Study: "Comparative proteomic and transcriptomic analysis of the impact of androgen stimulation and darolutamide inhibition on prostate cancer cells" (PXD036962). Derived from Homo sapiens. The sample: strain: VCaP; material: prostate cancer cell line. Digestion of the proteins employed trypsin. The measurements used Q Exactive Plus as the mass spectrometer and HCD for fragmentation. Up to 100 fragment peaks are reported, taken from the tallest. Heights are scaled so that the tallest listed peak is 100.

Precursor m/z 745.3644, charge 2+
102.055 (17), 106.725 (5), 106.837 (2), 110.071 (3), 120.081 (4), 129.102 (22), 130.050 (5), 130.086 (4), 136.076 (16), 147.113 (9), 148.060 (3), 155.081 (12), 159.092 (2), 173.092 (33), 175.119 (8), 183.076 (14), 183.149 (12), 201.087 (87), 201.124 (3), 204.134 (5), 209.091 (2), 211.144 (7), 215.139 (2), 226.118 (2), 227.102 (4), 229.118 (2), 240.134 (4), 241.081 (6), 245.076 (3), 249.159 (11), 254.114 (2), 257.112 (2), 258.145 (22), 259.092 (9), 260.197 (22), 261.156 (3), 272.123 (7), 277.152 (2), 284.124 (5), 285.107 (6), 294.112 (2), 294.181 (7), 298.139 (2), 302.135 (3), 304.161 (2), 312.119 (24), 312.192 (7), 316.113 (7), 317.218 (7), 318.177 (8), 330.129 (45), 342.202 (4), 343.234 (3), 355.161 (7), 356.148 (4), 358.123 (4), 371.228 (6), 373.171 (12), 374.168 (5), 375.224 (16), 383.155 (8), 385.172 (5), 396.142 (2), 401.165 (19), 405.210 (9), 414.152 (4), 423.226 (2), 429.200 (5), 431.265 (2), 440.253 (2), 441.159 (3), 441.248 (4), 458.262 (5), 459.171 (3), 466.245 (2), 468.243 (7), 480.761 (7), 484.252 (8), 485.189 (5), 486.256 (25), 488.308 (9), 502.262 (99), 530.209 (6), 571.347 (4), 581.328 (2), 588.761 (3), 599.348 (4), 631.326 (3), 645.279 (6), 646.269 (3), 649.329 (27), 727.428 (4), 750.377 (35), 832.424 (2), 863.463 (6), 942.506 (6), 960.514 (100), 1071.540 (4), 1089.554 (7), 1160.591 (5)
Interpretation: AEEAEPITFPSGGGK - very high
Mods: none
Elemental formula: C65H100N16O24
Monoisotopic mass: 1488.7096 Da
Mass error: +3.1 ppm
Intensity explained: 68%
Cleavages seen: 13 of 14
From protein: Striatin-3 (STRN3, Q13033)
Species: Homo sapiens
Precursor neutral mass: 1488.714 Da
Order not fixed by the main ion series: A1-E2
Matched peaks: 147.113 -> y1; 204.134 -> y2; 261.156 -> y3; 318.177 -> y4; 405.210 -> y5; 502.262 -> y6; 649.329 -> y7; 750.377 -> y8; 863.463 -> y9; 960.514 -> y10; 480.761 -> y10++; 1089.554 -> y11; 1160.591 -> y12; 201.087 -> b2; 330.129 -> b3; 401.165 -> b4; 530.209 -> b5; 129.102 -> y1-H2O; 130.086 -> y1-NH3; 484.252 -> y6-H2O; 423.226 -> y9-H2O++; 942.506 -> y10-H2O; 1071.540 -> y11-H2O; 183.076 -> b2-H2O; 312.119 -> b3-H2O; 383.155 -> b4-H2O; 173.092 -> a2; 302.135 -> a3; 373.171 -> a4; 183.149 -> int. PI-CO; 209.091 -> int. EP-H2O; 211.144 -> int. PI; 215.139 -> int. IT; 227.102 -> int. EP; 241.081 -> int. EE-H2O; 259.092 -> int. EE; 294.181 -> int. PIT-H2O; 298.139 -> int. AEP; 312.192 -> int. PIT; 459.171 -> int. EEAE; 102.055 -> imm. E; 120.081 -> imm. F